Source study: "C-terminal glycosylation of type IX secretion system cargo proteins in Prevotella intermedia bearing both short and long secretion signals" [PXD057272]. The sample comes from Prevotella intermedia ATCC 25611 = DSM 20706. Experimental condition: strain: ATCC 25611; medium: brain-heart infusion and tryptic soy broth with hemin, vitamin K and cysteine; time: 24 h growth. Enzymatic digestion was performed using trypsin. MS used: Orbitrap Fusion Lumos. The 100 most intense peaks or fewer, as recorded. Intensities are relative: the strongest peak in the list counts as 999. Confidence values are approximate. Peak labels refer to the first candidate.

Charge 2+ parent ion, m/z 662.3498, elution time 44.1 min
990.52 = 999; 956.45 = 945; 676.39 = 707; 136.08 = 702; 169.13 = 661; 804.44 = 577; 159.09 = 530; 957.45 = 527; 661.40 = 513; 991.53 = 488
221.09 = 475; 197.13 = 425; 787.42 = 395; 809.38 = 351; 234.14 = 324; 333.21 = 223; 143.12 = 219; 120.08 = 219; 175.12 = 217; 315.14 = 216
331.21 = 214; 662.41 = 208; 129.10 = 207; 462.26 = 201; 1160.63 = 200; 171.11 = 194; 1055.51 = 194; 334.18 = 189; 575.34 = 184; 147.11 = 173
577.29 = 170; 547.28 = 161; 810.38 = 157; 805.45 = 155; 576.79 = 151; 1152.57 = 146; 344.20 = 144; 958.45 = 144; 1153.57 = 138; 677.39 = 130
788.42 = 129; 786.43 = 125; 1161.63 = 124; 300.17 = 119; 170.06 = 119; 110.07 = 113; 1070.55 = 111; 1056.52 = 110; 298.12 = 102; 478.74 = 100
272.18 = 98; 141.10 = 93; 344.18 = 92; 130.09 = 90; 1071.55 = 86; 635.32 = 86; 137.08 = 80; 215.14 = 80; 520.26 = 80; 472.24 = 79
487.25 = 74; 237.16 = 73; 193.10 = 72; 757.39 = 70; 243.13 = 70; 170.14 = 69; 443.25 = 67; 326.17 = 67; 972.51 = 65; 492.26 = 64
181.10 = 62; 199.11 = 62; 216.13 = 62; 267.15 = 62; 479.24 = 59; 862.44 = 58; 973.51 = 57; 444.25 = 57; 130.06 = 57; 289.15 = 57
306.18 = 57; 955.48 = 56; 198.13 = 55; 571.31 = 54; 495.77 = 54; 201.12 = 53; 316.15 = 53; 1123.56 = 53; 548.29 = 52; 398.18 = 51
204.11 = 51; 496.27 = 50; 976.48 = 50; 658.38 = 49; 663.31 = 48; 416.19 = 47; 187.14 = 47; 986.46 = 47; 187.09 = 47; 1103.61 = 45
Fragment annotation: {"147.11": "y1 +K", "234.14": "y2 +S", "333.21": "y3 +V", "462.26": "y4 +E", "575.34": "y5 +L", "676.39": "y6 +T", "804.44": "y7 +Q", "990.52": "y8 +W", "495.77": "y8(2+)", "1103.61": "y9 +I", "1160.63": "y10 +G", "221.09": "b2 +YG", "334.18": "b3 +I", "520.26": "b4 +W", "862.44": "b7 +QTL", "129.10": "y1-H2O", "130.09": "y1-NH3", "216.13": "y2-H2O", "444.25": "y4-H2O", "658.38": "y6-H2O", "786.43": "y7-H2O", "787.42": "y7-NH3", "972.51": "y8-H2O", "487.25": "y8-NH3(2+)", "193.10": "a2", "306.18": "a3", "492.26": "a4", "143.12": "int GI-CO", "171.11": "int GI", "187.14": "int TL-CO", "197.13": "int TL-H2O", "215.14": "int TL", "243.13": "int LE", "272.18": "int IW-CO", "300.17": "int IW", "315.14": "int WQ", "316.15": "int EVS", "326.17": "int TLE-H2O", "344.18": "int TLE", "398.18": "int WQT-H2O", "416.19": "int WQT", "443.25": "int TLEV", "472.24": "int QTLE", "136.08": "imm(Y)", "159.09": "imm(W)", "137.08": "imm(Y) iso1", "198.13": "int TL-H2O iso1", "496.27": "y8(2+) iso1", "677.39": "y6 iso1", "788.42": "y7-NH3 iso1", "805.45": "y7 iso1", "991.53": "y8 iso1", "1161.63": "y10 iso1"}
Sequences that fit:
1. YGIWQTLEVSK | confident
Mods: none
Molecular formula: C62H94N14O18
Precursor mass error: -1.5 ppm
Matched intensity: 58%
Bonds covered: 10 of 10
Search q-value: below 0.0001
Measured neutral mass: 1322.685 Da
Order not fixed by the main ion series: none